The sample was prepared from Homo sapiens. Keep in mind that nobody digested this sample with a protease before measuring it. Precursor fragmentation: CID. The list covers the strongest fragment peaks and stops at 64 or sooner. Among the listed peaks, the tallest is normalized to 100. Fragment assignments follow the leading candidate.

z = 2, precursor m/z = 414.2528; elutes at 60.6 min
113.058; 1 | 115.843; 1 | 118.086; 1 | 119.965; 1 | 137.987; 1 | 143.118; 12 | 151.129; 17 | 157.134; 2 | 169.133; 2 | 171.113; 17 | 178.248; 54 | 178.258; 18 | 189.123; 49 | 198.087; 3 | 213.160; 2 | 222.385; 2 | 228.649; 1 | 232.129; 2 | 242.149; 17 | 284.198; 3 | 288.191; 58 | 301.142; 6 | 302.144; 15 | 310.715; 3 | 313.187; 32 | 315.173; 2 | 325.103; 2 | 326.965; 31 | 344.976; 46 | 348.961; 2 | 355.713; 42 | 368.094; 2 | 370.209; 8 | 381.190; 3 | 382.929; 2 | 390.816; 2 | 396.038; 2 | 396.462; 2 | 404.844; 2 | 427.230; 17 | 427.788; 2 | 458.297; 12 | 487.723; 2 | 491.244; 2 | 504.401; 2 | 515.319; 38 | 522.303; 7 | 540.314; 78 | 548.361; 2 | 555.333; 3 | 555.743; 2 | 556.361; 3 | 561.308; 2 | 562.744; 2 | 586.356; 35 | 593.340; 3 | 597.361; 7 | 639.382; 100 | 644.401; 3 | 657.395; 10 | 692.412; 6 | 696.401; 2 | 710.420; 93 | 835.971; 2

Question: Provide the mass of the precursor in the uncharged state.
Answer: From (m/z − 1.00728) × 2 we get 826.491 Da.

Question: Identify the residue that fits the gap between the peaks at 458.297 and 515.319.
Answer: Observed difference: 57.022. Matching residue: glycine (G). Residue mass: 57.021.

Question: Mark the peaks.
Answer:
118.086	y1
189.123	y2
288.191	y3
458.297	y5
515.319	y6
586.356	y7
657.395	y8
171.113	b2
242.149	b3
313.187	b4
370.209	b5
427.230	b6
540.314	b7
639.382	b8
710.420	b9
522.303	b7-H2O
692.412	b9-H2O
143.118	a2
213.160	IV internal
284.198	IVA internal

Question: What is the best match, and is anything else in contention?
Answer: GLAAGGIVAV
Match probability: 99%

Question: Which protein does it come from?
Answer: Myocardin-related transcription factor B (MRTFB, Q9ULH7), residues 429 to 438.

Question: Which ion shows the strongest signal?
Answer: m/z 639.382, ion b8, the first 8 residues (GLAAGGIV), charge 1+.

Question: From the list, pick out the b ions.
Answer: b2, b3, b4, b5, b6, b7, b8 and b9.

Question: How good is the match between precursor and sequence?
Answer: The calculated m/z equals 414.2529; accordingly, the error equals -0.2 ppm.